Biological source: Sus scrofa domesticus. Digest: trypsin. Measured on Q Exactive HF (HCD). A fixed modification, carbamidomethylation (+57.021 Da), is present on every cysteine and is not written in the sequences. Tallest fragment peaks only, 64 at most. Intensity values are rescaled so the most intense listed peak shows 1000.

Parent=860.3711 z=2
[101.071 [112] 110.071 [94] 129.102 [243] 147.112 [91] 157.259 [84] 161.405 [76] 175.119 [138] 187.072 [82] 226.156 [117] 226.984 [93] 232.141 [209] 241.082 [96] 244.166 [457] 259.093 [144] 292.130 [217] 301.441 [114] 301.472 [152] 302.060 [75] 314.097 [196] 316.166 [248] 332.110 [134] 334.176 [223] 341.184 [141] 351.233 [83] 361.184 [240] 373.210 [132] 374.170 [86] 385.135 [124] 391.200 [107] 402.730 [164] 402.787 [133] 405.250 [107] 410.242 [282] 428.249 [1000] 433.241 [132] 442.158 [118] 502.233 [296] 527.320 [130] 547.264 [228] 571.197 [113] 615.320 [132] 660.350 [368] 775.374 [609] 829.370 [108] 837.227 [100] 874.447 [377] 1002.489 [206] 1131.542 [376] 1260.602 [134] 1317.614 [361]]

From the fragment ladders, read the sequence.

At charge 2+, a precursor m/z of 860.3711 gives a neutral mass of 1718.728 Da.

The y series goes from the C-terminus, and its starting value is water plus a proton (19.018):
y1 175.119: +156.101 = R
y2 232.141: +57.022 = G
y3 361.184: +129.043 = E
y4 547.264: +186.080 = W
y5 660.350: +113.086 = L/I
y6 775.374: +115.024 = D
y7 874.447: +99.073 = V
y9 1131.542: +257.095 = a gap, perhaps C(+57.02) + P, or E + Q
y10 1260.602: +129.060 = E
y11 1317.614: +57.012 = G
The last y ion falls 402.12 short of MH+, which corresponds to a gap of unknown composition

That gives {402.12}GE{257.095}VDLWEGR; these steps do not settle the rest. L is written for L/I.

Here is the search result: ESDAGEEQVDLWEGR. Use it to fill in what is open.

402.12: ESDA, 402.139 by calculation
257.095: EQ, 257.101 by calculation
Calculated mass 1718.738 Da; observed 1718.728 Da.

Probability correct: 90%
Explained peaks:
* 101.071 = imm. Q
* 175.119 = y1
* 187.072 = internal DA
* 232.141 = y2
* 241.082 = internal EE-18
* 259.093 = internal EE
* 314.097 = b3-18
* 332.110 = b3
* 361.184 = y3
* 385.135 = b4-18
* 442.158 = b5-18
* 547.264 = y4
* 571.197 = b6-18
* 660.350 = y5
* 775.374 = y6
* 874.447 = y7
* 1131.542 = y9
* 1260.602 = y10
* 1317.614 = y11